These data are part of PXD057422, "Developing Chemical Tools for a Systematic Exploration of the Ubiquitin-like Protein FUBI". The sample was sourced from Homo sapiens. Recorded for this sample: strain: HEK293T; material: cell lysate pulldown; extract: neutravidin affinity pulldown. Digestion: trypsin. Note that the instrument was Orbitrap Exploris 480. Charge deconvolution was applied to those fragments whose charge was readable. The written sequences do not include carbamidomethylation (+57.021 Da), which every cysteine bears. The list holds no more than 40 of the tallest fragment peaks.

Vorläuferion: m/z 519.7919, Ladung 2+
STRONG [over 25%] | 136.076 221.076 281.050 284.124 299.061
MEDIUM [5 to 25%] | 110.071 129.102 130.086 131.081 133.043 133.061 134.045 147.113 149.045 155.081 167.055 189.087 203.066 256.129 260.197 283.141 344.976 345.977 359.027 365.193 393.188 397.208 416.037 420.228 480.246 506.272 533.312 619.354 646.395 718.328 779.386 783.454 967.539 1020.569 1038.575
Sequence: [Delta:H(2)C(2)]-AGTHILCIK (confidence 0.70); alternatively something else (confidence 0.30)
Peak assignments:
147.113  y1 +K
260.197  y2 +I
420.228  y3 +C
533.312  y4 +L
646.395  y5 +I
783.454  y6 +H
155.081  b2 +[Delta:H(2)C(2)]-AG
256.129  b3 +T
393.188  b4 +H
506.272  b5 +I
619.354  b6 +L
779.386  b7 +C
129.102  y1-H2O
130.086  y1-NH3
365.193  a4
1038.575  precursor
110.071  immonium H
133.043  immonium C(cam)